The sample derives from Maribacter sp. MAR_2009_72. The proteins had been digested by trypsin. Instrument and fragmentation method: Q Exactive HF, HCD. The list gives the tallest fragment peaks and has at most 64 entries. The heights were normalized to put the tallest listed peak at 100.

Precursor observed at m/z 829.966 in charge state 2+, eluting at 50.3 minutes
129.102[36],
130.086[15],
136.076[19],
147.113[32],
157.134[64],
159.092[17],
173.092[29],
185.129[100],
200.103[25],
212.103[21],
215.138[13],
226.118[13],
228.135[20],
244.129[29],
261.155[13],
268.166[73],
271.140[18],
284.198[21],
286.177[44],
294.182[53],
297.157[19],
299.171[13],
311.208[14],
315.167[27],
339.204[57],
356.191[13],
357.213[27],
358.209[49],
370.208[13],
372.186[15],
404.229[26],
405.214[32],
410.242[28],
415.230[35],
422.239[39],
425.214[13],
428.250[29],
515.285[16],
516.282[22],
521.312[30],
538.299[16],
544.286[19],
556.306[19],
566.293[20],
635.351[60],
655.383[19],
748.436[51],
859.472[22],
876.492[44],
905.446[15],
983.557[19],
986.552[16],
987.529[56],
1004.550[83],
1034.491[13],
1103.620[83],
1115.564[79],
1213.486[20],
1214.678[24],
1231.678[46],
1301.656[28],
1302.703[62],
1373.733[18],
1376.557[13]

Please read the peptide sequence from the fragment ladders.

The precursor ion at m/z 829.966 carries charge 2+, so its neutral mass is 1657.917 Da.

Start at 19.018 (water plus a proton) and follow the y series from the C-terminus:
y1 147.113: +128.095 = K
y2 294.182: +147.069 = F
y3 422.239: +128.057 = Q
y4 521.312: +99.073 = V
y5 635.351: +114.039 = N
y6 748.436: +113.085 = L/I
y7 876.492: +128.056 = Q
y8 1004.550: +128.058 = Q
y9 1103.620: +99.070 = V
y10 1231.678: +128.058 = Q
Gap from the last y ion to MH+: 427.25 = a gap that this step does not resolve

With a proton (1.007) as the starting point, the b ladder from the N-terminus reads:
b2 185.129: +184.122 = a gap that fits A + L/I (order open)
b3 286.177: +101.048 = T
b4 357.213: +71.036 = A
b5 428.250: +71.037 = A
b6 556.306: +128.056 = Q
b7 655.383: +99.077 = V

Partial sequence: <184.122>TAAQVQQLNVQFK. Leu and Ile weigh the same, so both are written L.

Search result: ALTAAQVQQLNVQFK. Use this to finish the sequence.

AL accounts for the 184.122 gap (calc. 184.121).
Whole peptide: calculated 1657.915 Da, measured 1657.917.

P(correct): 99%
Fragment annotation: y1-H2O at 129.102, y1-NH3 at 130.086, y1 at 147.113, a2 at 157.134, internal-TA at 173.092, b2 at 185.129, internal-AQ at 200.103, internal-LT at 215.138, internal-TAA-H2O at 226.118, internal-QV at 228.135, internal-TAA at 244.129, b3-H2O at 268.166, internal-AAQ at 271.140, b3 at 286.177, y2 at 294.182, internal-AQV at 299.171, b4-H2O at 339.204, internal-QVQ at 356.191, b4 at 357.213, internal-QQL at 370.208, internal-TAAQ at 372.186, y3-H2O at 404.229, y3-NH3 at 405.214, b5-H2O at 410.242, y3 at 422.239, b5 at 428.250, y4 at 521.312, b6-H2O at 538.299, b6 at 556.306, y5 at 635.351, b7 at 655.383, y6 at 748.436, y7-NH3 at 859.472, y7 at 876.492, y8-NH3 at 987.529, y8 at 1004.550, y9 at 1103.620, y10 at 1231.678